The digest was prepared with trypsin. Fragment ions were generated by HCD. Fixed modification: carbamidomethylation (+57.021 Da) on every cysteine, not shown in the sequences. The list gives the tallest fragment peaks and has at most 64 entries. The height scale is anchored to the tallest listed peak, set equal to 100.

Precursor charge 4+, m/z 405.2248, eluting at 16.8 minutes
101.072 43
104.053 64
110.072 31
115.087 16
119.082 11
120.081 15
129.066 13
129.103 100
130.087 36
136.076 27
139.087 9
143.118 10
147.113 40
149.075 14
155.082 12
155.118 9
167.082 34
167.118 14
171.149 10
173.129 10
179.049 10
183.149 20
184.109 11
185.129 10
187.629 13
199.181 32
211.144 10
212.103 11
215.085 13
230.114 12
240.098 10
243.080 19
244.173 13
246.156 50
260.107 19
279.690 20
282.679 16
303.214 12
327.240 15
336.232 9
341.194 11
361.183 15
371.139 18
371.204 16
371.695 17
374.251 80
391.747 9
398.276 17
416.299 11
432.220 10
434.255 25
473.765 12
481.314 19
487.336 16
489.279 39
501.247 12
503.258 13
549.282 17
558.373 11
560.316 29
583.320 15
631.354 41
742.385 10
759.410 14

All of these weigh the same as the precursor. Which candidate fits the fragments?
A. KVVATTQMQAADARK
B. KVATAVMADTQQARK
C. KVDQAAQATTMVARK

A, that is, KVVATTQMQAADARK. Matched b and y ions per candidate: 10 for A, 4 for B and 5 for C.

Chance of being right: 99%
Identified fragments:
  129.103 y1-H2O
  374.251 y3
  104.053 M immonium
  101.072 Q immonium
  631.354 y6
  147.113 y1
  489.279 y4
  130.087 y1-NH3
  560.316 y5
  481.314 b5-H2O
  398.276 b4
  371.695 y7-NH3++
  371.204 y7-H2O++
  327.240 b3
  759.410 y7
  187.629 y3++
  501.247 y9-NH3++
  303.214 y2
  211.144 b2-NH3
  742.385 y7-NH3
  155.118 b3-H2O++